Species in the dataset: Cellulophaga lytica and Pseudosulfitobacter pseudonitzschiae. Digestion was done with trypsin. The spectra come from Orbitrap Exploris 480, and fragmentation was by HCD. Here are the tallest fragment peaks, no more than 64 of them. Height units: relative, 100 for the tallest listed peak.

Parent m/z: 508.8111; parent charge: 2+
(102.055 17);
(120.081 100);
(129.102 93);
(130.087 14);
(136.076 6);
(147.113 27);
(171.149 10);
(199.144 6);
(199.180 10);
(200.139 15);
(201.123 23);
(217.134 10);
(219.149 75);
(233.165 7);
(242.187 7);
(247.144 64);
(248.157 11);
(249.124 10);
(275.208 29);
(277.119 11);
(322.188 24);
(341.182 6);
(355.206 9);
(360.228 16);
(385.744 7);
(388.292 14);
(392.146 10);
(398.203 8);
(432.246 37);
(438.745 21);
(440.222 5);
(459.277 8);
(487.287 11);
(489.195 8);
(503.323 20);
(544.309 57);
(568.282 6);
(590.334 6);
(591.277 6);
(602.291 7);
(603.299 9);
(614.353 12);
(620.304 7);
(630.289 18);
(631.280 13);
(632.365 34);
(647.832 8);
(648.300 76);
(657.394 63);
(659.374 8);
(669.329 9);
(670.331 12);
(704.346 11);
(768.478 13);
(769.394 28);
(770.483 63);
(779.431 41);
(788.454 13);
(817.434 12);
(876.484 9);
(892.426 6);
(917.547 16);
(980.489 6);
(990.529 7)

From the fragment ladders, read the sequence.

Precursor m/z 508.8111 at 2+ works out to 1015.608 Da neutral mass.

In the y series, reading runs from the C-terminus and begins at water plus a proton (19.018):
y1 147.113: +128.095 = K
y2 275.208: +128.095 = K
y4 487.287: +212.079 = a gap (could be D + P, in either order)
y5 544.309: +57.022 = G
y6 657.394: +113.085 = L/I
y7 770.483: +113.089 = L/I
y8 917.547: +147.064 = F
Last y ion to MH+: 99.07 = V

The b ladder begins at 1.007 (a proton) and is read from the N-terminus:
b2 247.144: +246.137 = a gap (could be F + V, in either order)
b3 360.228: +113.084 = L/I

Together the steps give VFLLG<gap 212.079>KK, with each open stretch written as its mass. Read L as L or I.

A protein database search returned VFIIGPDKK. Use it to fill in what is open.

212.079: PD, 212.080 by calculation
The peptide's calculated mass is 1015.607 Da.

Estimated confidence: 99%
Ions assigned:
immonium F: 120.081
y1-H2O: 129.102
y1-NH3: 130.087
y1: 147.113
a2: 219.149
b2: 247.144
y2: 275.208
internal-PDK: 341.182
b3: 360.228
y7++: 385.744
internal-GPDK: 398.203
y8++: 459.277
y4: 487.287
y5: 544.309
y6: 657.394
y7: 770.483
y8: 917.547